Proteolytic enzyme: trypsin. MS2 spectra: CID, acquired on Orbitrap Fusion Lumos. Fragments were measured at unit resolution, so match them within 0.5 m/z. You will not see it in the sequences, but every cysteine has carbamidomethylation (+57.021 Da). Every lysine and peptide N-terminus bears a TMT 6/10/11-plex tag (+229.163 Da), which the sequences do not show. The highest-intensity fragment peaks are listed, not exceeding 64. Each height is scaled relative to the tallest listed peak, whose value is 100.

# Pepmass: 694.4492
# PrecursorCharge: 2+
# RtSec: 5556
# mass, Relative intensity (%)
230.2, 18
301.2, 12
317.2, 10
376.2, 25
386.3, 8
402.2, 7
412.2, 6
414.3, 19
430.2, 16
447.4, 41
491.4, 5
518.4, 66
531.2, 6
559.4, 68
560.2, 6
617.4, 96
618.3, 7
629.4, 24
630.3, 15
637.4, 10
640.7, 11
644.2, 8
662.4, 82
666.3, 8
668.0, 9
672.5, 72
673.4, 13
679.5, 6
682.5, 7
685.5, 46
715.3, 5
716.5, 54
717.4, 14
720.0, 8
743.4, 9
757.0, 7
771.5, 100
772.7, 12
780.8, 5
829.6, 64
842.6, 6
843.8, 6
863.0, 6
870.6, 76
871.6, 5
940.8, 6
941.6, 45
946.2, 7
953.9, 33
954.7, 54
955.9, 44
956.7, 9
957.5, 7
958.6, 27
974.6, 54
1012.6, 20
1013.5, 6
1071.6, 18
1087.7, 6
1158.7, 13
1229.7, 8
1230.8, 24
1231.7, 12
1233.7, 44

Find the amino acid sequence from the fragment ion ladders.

A precursor at m/z 694.4492 with charge 2+ means a neutral mass of 1386.884 Da.

y ladder as read from the C-terminus, with water plus a proton (19.018) as the base:
y1 376.2: +357.2 = K(+229.16)
y2 447.4: +71.2 = A
y3 518.4: +71.0 = A
y4 617.4: +99.0 = V
y5 716.5: +99.1 = V
y6 829.6: +113.1 = L/I
y7 958.6: +129.0 = E
y8 1071.6: +113.0 = L/I
The last y ion falls 316.3 short of MH+, which corresponds to S with the terminal +229.16

Reading the b ions from the N-terminus, with a proton (1.007) as the start:
b1 317.2: +316.2 = S with the terminal +229.16
b2 430.2: +113.0 = L/I
b3 559.4: +129.2 = E
b4 672.5: +113.1 = L/I
b5 771.5: +99.0 = V
b6 870.6: +99.1 = V
b7 941.6: +71.0 = A
b8 1012.6: +71.0 = A
Last b ion to whole peptide (MH+, less water): 357.3 = K(+229.16)

Sequence matched: SLELVVAAK (theoretical mass 1386.885 Da). Note that the steps do not separate L from I.

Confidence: firm, 99%
Fragment assignments: y1 = 376.2; y2 = 447.4; y3 = 518.4; y4 = 617.4; y5 = 716.5; y6 = 829.6; y7 = 958.6; y8 = 1071.6; b1 = 317.2; b2 = 430.2; b3 = 559.4; b4 = 672.5; b5 = 771.5; b6 = 870.6; b7 = 941.6; b8 = 1012.6; b2-H2O = 412.2; a2 = 402.2; a3 = 531.2; a6 = 842.6; p-H2O 2+ = 685.5; y4 iso1 = 618.3; b4 iso1 = 673.4; y5 iso1 = 717.4; b5 iso1 = 772.7; b6 iso1 = 871.6; b8 iso1 = 1013.5